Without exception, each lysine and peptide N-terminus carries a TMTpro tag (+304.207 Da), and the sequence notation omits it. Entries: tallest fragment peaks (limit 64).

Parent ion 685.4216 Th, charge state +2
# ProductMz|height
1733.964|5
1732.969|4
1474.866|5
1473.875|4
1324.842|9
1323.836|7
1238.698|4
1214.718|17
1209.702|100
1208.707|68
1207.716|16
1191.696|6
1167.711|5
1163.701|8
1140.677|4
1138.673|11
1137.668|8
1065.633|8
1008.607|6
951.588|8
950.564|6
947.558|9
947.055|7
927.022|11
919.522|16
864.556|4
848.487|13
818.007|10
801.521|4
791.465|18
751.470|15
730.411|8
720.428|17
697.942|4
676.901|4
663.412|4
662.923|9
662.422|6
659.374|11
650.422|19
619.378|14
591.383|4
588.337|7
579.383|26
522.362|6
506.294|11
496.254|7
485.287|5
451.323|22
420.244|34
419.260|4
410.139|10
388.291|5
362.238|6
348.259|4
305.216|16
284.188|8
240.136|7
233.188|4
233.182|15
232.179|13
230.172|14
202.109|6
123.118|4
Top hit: GGSLTAGAK
Certainty: 99%
Monoisotopic mass: 1368.8222 Da | Bonds covered: 8 of 8 | Protein's organism: Mus musculus | Observed mass: 1368.829 Da | Stretches of unproven order: none
Assignments:
ion	m/z
y1 +K	451.323
y2 +A	522.362
y3 +G	579.383
y4 +A	650.422
y5 +T	751.470
y6 +L	864.556
y7 +S	951.588
y8 +G	1008.607
b1 +G	362.238
b2 +G	419.260
b3 +S	506.294
b4 +L	619.378
b5 +T	720.428
b6 +A	791.465
b7 +G	848.487
b8 +A	919.522
a4	591.383
tag ion	305.216

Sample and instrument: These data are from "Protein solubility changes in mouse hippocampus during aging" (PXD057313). Source species: Mus musculus. Conditions of this sample: run type: fraction series; material: hippocampus; fraction: 1. The peptides result from digestion with trypsin. Acquisition: HCD on Orbitrap Exploris 480.